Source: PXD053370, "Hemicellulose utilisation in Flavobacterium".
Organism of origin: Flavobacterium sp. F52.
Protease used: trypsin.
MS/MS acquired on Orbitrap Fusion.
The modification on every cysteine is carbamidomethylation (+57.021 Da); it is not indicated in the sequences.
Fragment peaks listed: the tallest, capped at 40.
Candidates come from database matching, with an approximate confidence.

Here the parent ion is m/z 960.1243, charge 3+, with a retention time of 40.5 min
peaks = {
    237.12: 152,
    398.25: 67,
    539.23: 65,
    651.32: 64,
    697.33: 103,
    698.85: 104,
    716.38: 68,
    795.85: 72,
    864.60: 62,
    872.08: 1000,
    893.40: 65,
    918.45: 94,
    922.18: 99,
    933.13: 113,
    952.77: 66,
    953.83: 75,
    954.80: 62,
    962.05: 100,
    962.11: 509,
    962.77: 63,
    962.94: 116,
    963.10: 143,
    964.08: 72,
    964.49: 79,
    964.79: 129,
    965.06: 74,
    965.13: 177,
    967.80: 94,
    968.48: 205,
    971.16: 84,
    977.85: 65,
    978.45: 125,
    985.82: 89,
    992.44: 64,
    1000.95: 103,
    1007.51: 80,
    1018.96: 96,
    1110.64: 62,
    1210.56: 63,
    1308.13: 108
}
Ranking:
  TYPVVEMEFHPEANQVEYVICPAR [low, 60%]
What each peak is:
y22³⁺ 872.08
a2 237.12
b17²⁺ 1000.95
y8 1007.51
b17-NH3²⁺ 992.44